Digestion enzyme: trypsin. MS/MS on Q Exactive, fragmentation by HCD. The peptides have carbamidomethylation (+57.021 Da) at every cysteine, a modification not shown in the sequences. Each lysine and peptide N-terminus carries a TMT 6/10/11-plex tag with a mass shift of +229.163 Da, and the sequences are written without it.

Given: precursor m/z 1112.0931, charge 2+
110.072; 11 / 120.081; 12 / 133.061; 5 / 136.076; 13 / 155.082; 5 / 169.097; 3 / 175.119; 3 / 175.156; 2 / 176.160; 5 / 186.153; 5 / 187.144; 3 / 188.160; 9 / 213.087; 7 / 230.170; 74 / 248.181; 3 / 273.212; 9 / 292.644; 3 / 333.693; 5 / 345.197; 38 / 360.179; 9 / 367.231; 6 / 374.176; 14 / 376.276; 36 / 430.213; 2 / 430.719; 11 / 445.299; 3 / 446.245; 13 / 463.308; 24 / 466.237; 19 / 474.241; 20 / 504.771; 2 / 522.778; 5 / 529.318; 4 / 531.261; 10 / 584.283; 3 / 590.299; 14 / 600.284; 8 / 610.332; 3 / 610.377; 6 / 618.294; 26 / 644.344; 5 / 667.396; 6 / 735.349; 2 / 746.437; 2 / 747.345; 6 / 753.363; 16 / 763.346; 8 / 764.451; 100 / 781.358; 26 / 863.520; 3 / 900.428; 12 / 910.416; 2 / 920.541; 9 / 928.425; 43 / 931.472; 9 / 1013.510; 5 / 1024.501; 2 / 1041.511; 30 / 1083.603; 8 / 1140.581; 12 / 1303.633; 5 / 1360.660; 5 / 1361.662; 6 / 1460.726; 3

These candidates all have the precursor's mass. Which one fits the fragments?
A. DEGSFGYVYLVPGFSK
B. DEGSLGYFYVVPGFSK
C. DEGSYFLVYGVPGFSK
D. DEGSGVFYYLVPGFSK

Final answer: C, DEGSYFLVYGVPGFSK. In terms of matched b and y ions, the counts are 11 for A, 11 for B, 18 for C and 11 for D.

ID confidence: 99%
Fragment assignments: 764.451 y5 | 230.170 intact tag | 928.425 b6 | 345.197 b1 | 376.276 y1 | 1041.511 b7 | 618.294 b4 | 781.358 b5 | 463.308 y2 | 474.241 b2 | 753.363 a5 | 590.299 a4 | 446.245 a2 | 136.076 Imm-Y | 1140.581 b8 | 900.428 a6 | 120.081 Imm-F | 531.261 b3 | 920.541 y7 | 763.346 b5-H2O | 600.284 b4-H2O | 1083.603 y8 | 1361.662 b10 iso1 | 610.377 y3 | 667.396 y4 | 155.082 PG internal | 1360.660 b10 | 1303.633 b9 | 1013.510 a7 | 863.520 y6 | 445.299 y2-H2O | 746.437 y5-H2O | 910.416 b6-H2O